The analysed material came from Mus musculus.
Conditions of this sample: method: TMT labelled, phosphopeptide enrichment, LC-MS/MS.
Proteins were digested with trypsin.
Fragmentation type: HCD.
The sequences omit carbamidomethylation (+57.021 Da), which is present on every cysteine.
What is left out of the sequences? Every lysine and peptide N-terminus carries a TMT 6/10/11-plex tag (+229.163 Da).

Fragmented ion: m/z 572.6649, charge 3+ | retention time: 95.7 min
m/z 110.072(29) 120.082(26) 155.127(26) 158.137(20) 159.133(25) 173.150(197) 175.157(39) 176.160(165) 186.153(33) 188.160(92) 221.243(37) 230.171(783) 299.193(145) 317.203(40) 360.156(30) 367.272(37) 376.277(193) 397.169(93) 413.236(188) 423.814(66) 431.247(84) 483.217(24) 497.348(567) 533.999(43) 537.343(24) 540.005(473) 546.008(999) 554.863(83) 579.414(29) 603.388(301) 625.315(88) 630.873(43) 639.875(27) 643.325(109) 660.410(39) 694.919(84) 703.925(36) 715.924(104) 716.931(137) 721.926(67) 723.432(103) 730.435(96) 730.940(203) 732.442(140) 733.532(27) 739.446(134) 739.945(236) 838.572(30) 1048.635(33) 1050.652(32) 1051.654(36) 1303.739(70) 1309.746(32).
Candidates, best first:
* S(+79.97)NPDFLKK (0.99)
PTMs: phosphorylation on S1 | Elemental formula: C67[13C]12H130N14[15N]3O22P | Explained intensity: 44% | Bond coverage: 7 of 7 | Source protein: Myosin phosphatase Rho-interacting protein (Mprip, P97434) | Organism: Mus musculus | Observed mass: 1714.973 Da | Order not fixed by the main ion series: none
Fragment ions: F immonium at 120.082 | whole tag at 230.171 | PDF internal at 360.156 | y2^2 at 367.272 | y1 at 376.277 | b1 at 397.169 | b2-H3PO4 at 413.236 | y3^2 at 423.814 | a2 at 483.217 | y4^2 at 497.348 | p-H3PO4^3 at 540.005 | y5^2 at 554.863 | y6^2 at 603.388 | b4-H3PO4 at 625.315 | y7^2 at 660.410 | y2 at 733.532